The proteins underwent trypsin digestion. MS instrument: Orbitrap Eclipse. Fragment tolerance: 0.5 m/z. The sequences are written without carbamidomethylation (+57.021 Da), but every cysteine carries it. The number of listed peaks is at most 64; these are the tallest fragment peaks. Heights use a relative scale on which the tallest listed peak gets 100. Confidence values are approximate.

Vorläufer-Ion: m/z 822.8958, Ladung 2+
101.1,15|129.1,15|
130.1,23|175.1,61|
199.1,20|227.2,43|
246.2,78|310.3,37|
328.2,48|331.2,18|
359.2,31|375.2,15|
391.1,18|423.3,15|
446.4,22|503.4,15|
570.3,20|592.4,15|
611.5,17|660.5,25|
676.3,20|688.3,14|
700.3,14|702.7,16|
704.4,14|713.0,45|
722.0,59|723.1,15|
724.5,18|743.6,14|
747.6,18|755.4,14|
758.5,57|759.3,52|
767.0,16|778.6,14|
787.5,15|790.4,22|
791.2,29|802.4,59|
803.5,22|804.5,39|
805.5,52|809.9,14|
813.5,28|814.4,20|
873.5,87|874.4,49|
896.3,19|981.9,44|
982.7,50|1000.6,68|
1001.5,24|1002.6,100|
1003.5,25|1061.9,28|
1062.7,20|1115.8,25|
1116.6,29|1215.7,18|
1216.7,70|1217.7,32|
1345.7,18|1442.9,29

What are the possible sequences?
TTPETLEANNQAEAR 0.99

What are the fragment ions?
m/z 1002.6: y9
m/z 873.5: y8
m/z 246.2: y2
m/z 1216.7: y11
m/z 175.1: y1 or a2
m/z 722.0: y13++
m/z 802.4: y7
m/z 874.4: y8 M+1
m/z 1217.7: y11 M+1
m/z 1115.8: y10
m/z 1003.5: y9 M+1
m/z 803.5: y7 M+1
m/z 446.4: y4
m/z 1345.7: y12
m/z 375.2: y3
m/z 688.3: y6

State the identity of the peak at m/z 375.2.
The peak at m/z 375.2 is the ion y3, which here means the last 3 residues (EAR), charge 1+.

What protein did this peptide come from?
tRNA ligases class II (D, K and N) domain-containing protein (TGME49_220350, S8GGZ1), residues 1096 to 1110.

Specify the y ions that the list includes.
y2, y3, y4, y6, y7, y8, y9, y10, y11, y12 and y13.

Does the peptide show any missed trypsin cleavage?
No missed cleavages.